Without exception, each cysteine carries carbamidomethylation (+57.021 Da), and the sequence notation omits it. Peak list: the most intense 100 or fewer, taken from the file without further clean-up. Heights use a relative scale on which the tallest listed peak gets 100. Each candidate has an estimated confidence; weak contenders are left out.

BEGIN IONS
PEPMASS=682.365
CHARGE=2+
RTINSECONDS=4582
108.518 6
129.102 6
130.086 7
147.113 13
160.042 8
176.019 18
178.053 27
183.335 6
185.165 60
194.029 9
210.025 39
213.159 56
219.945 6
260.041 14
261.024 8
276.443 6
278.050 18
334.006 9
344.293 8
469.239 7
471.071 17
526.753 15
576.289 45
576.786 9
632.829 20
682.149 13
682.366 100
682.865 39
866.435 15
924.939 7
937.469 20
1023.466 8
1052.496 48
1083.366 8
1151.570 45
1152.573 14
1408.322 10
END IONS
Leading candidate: VLVDAAERFSEK
Confidence: 0.99
Alternatives: none
Mods: none
Calculated mass: 1362.7143 Da
Backbone bonds with an ion: 6 of 11
Observed mass: 1362.715 Da
Order not fixed by the main ion series: A6-E11
Peak labels:
  129.102 y1-H2O
  130.086 y1-NH3
  147.113 y1
  185.165 a2
  213.159 b2
  469.239 y8++
  526.753 y9++
  576.289 y10++
  576.786 y10++ 13C
  632.829 y11++
  682.366 parent++
  682.865 parent++ 13C
  866.435 y7
  937.469 y8
  1052.496 y9
  1151.570 y10
  1152.573 y10 13C

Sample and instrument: Species listed for the study: Leishmania tarentolae and Trypanosoma cruzi cruzi. Digested with trypsin. The experiment used Q Exactive as its mass spectrometer.